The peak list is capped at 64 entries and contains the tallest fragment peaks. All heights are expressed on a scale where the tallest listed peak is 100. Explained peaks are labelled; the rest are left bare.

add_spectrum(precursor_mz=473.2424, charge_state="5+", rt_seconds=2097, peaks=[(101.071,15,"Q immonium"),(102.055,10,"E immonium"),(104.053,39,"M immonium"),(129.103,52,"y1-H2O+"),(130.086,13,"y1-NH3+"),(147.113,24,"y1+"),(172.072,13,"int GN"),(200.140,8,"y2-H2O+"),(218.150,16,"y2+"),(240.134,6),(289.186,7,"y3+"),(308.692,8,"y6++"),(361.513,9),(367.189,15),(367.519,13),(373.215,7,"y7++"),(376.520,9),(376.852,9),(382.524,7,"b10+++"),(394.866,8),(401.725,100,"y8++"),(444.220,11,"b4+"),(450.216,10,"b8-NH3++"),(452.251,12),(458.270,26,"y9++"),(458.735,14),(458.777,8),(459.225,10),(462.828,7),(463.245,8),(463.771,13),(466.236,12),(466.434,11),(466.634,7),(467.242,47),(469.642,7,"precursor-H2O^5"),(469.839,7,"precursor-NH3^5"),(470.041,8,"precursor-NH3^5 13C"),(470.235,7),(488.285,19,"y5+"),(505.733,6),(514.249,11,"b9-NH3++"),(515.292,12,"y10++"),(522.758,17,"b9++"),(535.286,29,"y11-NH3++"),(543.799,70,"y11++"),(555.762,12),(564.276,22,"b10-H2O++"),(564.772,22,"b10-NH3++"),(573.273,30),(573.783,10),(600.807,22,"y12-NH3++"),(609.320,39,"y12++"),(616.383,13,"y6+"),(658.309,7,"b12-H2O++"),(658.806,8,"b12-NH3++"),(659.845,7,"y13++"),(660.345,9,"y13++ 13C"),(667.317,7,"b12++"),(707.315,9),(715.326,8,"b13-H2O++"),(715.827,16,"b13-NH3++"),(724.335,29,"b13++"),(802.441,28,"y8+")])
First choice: GRTEEKTNQTMGNIGEKAQAAK
Conf.: 99%
Modifications: none | Cleavages seen: 13 of 21 | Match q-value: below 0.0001 | Observed mass: 2361.176 Da

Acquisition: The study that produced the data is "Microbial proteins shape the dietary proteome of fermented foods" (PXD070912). The sample: material: tempeh; extract: SDS lysate, S-Trap tryptic peptides. Digestion protease: trypsin. Fragment spectra were generated by HCD and measured on Orbitrap Exploris 480.